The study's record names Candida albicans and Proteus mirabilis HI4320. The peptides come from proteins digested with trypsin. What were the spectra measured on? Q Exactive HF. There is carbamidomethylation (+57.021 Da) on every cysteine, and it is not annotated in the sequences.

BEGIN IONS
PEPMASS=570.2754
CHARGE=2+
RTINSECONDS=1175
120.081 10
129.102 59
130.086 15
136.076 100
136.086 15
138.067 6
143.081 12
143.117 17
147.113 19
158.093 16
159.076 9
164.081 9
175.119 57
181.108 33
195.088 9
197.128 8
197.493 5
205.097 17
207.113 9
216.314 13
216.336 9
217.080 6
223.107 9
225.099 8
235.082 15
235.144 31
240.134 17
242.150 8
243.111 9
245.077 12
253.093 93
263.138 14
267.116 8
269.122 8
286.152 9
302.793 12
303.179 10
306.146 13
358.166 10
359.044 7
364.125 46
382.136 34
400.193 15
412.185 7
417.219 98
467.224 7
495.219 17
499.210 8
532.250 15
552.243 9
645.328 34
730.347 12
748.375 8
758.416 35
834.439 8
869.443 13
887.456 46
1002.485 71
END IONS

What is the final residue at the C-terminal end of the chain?
Arginine, written R.

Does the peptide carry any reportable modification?
None.

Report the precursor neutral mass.
1138.536 Da, calculated as (m/z − 1.00728) × 2.

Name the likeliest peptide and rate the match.
  HDEILDNQR, very strong

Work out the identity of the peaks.
y1-NH3 158.093, y1 175.119, int(DE-CO) 217.080, a2 225.099, b2-H2O 235.082, int(NQ) 243.111, int(DE) 245.077, b2 253.093, y2-NH3 286.152, y2 303.179, b3-H2O 364.125, b3 382.136, y3-NH3 400.193, y3 417.219, a4 467.224, b4 495.219, y4 532.250, y5 645.328, y6 758.416, y7-H2O 869.443, y7 887.456, y8 1002.485